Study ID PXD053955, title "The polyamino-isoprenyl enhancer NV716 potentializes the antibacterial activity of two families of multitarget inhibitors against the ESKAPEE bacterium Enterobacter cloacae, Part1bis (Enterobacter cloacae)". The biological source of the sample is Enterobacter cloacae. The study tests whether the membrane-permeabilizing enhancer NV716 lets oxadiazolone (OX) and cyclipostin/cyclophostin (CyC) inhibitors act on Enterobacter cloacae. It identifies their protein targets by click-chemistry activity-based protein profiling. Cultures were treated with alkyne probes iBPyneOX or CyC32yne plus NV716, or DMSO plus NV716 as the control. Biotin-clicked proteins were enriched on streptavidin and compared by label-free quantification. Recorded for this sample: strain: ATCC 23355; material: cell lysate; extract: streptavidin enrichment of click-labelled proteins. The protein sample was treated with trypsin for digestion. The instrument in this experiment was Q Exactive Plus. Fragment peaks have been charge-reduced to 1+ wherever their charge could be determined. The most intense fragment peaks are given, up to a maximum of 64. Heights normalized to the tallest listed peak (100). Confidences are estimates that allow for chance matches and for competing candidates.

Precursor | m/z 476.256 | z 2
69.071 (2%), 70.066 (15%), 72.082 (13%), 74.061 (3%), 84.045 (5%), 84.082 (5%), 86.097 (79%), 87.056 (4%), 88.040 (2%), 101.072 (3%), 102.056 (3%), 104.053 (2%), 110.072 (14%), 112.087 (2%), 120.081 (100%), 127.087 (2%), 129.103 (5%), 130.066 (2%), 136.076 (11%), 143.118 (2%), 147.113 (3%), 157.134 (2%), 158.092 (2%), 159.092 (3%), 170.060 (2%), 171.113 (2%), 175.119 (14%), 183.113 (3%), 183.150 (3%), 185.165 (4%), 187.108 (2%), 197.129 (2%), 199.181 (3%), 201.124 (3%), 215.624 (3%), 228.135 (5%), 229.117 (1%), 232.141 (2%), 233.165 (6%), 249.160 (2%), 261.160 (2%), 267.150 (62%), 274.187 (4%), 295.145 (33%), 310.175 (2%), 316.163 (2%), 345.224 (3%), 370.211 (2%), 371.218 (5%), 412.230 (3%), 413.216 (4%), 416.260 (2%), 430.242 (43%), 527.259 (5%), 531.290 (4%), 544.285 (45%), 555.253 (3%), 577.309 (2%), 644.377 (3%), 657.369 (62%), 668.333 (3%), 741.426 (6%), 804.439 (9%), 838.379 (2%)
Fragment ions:
ion	m/z
y1 +R	175.12
y2 +G	232.14
y4 +PT	430.24
y4^2+	215.62
y5 +N	544.29
y6 +I	657.37
y7 +F	804.44
b2 +FF	295.15
y1-NH3	158.09
y3-NH3	316.16
y4-H2O	412.23
y4-NH3	413.22
y5-NH3	527.26
a2	267.15
int(IN)	228.14
int(FI-CO)	233.17
int(FI)	261.16
immonium P	70.07
immonium T	74.06
immonium L/I	86.10
immonium N	87.06
immonium R-NH3	112.09
immonium F	120.08
Peptide matches:
1) FFINPTGR [0.99]
Measured neutral mass: 950.497 Da; Order taken from the database: P5-T6